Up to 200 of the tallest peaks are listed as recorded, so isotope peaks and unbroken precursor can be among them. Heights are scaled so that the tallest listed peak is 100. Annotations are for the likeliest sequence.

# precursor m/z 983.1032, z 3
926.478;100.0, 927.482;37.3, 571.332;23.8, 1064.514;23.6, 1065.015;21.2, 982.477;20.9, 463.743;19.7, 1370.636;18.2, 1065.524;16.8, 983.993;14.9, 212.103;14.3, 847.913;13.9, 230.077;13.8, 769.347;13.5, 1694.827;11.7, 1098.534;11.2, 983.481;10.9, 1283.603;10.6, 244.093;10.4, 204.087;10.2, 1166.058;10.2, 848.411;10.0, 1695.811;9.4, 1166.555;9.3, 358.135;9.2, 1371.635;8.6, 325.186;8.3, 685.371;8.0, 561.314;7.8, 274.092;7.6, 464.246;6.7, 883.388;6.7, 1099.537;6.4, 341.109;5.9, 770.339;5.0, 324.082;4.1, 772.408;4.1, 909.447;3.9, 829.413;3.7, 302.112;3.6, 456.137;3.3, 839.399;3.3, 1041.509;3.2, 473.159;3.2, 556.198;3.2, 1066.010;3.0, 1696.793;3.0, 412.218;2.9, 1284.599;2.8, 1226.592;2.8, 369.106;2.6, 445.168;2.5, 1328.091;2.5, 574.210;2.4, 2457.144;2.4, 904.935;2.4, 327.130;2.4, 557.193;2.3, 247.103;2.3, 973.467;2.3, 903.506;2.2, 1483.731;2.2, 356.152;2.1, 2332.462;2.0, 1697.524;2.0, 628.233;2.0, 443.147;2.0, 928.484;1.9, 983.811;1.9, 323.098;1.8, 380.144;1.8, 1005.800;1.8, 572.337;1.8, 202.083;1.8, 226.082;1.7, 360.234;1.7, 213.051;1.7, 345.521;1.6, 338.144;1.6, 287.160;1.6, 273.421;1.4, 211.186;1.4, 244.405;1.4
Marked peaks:
* 202.083 = a2+
* 212.103 = internal-NP
* 213.051 = b2-NH3+
* 230.077 = b2+
* 244.093 = internal-DQ
* 302.112 = internal-WD
* 325.186 = internal-PNL
* 327.130 = internal-GDPG
* 341.109 = b3-NH3+
* 358.135 = b3+
* 360.234 = y2+
* 380.144 = internal-DYT
* 412.218 = internal-PNLS
* 445.168 = a4+
* 456.137 = b4-NH3+
* 463.743 = y8++
* 464.246 = y8++ iso1
* 473.159 = b4+
* 556.198 = b5-H2O+
* 557.193 = b5-NH3+
* 571.332 = y4+
* 572.337 = y4+ iso1
* 574.210 = b5+
* 685.371 = y5+
* 772.408 = y6+
* 829.413 = y7+
* 839.399 = y16-NH3++
* 847.913 = y16++
* 848.411 = y16++ iso1
* 904.935 = y17++
* 909.447 = y8-NH3+
* 926.478 = y8+
* 927.482 = y8+ iso1
* 928.484 = y8+ iso2
* 1041.509 = y9+
* 1098.534 = y10+
* 1099.537 = y10+ iso1
* 1226.592 = y11+
* 1283.603 = y12+
* 1284.599 = y12+ iso1
* 1370.636 = y13+
* 1371.635 = y13+ iso1
* 1483.731 = y14+
* 1694.827 = y16+
* 2457.144 = y22-H2O+
Ranking:
  NDQDTWDYTNPNLSGQGDPGSNPNK[Carbamidomethyl]R (confidence 75%)
Measured neutral mass: 2946.288 Da

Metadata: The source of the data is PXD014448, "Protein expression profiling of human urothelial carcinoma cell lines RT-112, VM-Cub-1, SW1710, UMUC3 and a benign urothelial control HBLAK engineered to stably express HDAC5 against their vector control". Species: Homo sapiens. Conditions of this sample: strain: RT-112; material: cultured cells; genotype: HDAC5 overexpression (lentiviral); health: urothelial carcinoma; medium: DMEM GlutaMAX with 10% fetal calf serum. The protease here was trypsin. Fragmentation: HCD; instrument: Q Exactive.